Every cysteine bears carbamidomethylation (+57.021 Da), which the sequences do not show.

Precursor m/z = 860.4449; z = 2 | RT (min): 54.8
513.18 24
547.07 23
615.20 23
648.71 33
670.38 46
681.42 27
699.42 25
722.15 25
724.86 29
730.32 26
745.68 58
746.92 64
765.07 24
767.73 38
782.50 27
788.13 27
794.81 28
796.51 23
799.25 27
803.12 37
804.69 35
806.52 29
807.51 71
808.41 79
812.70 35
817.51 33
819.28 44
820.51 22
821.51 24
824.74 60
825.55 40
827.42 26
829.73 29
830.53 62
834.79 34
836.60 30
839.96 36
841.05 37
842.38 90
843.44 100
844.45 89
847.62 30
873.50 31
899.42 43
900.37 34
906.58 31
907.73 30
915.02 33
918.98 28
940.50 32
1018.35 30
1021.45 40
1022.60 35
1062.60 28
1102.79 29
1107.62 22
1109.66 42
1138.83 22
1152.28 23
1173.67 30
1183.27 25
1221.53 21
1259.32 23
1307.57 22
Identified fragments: 513.18 [b5], 670.38 [y6], 681.42 [b6-18], 699.42 [b6], 796.51 [b7-18], 803.12 [y14(2+)], 807.51 [y7], 906.58 [y8], 1021.45 [y9], 1107.62 [b10], 1221.53 [b11]
Candidate peptides:
#1 DGLQVWDVHGNPVQR (fairly high, 90%)
Precursor error: +15.3 ppm
Intensity explained: 16%
Backbone bonds with an ion: 8 of 14
Precursor neutral mass: 1718.875 Da

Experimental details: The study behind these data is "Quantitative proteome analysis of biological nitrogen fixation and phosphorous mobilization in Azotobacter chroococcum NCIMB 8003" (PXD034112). The sample: organism: Azotobacter chroococcum; strain: NCIMB 8003; material: cells. The proteins underwent trypsin digestion. Data were collected with CID fragmentation on Orbitrap Fusion. MS2 resolution: low (0.5 m/z tolerance).